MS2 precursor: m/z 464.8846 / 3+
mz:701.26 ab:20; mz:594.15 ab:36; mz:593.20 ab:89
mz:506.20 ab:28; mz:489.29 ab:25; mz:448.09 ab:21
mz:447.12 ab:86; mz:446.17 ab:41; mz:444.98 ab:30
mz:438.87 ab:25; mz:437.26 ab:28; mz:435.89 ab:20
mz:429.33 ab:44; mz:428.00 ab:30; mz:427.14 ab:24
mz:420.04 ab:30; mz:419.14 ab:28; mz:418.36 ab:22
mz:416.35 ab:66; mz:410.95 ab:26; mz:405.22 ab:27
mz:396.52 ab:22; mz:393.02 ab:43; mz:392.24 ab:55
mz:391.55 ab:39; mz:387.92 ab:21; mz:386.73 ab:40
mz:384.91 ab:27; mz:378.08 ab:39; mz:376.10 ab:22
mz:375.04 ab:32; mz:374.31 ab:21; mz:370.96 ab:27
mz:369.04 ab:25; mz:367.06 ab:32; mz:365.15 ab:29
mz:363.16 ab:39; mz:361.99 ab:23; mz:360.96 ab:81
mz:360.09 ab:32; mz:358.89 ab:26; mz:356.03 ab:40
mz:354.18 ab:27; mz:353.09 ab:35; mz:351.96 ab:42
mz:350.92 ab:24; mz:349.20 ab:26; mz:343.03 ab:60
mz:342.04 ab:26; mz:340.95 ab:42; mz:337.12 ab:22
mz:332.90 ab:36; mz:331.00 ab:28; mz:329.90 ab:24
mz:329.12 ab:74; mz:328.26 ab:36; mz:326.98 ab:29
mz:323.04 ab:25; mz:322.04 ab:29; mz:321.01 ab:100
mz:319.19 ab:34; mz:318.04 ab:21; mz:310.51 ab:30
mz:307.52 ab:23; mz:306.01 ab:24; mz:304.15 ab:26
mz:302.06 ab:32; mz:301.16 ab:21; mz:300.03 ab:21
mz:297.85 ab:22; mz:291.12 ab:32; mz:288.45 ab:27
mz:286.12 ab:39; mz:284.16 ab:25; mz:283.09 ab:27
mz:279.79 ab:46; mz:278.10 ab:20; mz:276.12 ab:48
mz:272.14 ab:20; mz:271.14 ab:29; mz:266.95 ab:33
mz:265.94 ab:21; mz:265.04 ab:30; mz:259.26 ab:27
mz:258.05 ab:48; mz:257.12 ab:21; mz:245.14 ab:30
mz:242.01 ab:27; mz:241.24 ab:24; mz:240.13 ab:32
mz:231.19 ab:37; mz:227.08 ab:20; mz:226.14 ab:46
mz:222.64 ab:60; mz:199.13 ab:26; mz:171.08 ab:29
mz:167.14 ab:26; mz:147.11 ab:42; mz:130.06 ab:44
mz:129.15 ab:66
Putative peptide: KPPS(+79.97)PNVSTEEK - 99%
Modifications: phosphorylation on S4
Monoisotopic mass: 1391.6334 Da
Share of listed intensity explained: 11%
Cleavages seen: 7 of 11
Protein's organism: Mus musculus
Neutral mass: 1391.632 Da
Stretches of unproven order: K1-P2, P3-N6
Annotated peaks:
y5 593.20
y2 276.12
b2 226.14
y1 147.11
y5 iso1 594.15
y4 506.20
y3 405.22
b5-H3PO4 or y4-NH3 489.29
b6 701.26

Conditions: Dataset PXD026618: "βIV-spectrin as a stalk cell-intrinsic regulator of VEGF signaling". This sample is of Mus musculus origin. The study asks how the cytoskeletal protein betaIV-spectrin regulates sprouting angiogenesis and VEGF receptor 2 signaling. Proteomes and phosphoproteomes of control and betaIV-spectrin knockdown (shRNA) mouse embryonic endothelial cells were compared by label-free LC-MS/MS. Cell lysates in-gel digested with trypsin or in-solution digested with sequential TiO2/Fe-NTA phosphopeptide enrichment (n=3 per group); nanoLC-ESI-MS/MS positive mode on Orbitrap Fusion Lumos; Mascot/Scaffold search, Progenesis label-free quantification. These spectra were measured on Orbitrap Fusion Lumos. MS2 resolution: low (0.5 m/z tolerance).